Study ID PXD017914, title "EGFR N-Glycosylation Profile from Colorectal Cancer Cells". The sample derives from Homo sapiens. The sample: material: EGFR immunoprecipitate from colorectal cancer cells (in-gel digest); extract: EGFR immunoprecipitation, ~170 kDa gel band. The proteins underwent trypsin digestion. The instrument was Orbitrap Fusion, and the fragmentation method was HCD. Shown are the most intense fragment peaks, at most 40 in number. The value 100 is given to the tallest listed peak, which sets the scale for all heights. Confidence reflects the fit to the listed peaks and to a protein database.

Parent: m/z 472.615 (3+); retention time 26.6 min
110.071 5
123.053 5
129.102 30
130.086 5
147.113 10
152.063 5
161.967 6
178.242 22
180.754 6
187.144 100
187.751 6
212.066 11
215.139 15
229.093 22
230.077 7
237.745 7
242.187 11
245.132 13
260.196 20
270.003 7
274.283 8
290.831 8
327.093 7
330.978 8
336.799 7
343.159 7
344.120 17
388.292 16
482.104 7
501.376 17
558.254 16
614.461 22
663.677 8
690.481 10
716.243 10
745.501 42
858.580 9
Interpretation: TLNNDIMLIKLK
P(correct): 99%
Lower-ranked matches: none in contention
Modified residues: none
Elemental formula: C63H114N16O18S
Share of listed intensity explained: 72%
Protein's organism: Bos taurus
Measured neutral mass: 1414.823 Da
Residues whose order the peaks leave open: T1-L2, N3-D5
Ions assigned:
  187.14 a2
  745.50 y6
  129.10 y1-H2O
  229.09 int NN
  614.46 y5
  260.20 y2
  501.38 y4
  344.12 int NND
  558.25 b5
  388.29 y3
  215.14 b2
  245.13 int IM
  242.19 y2-H2O
  147.11 y1
  858.58 y7
  230.08 int ND
  343.16 int NDI
  130.09 y1-NH3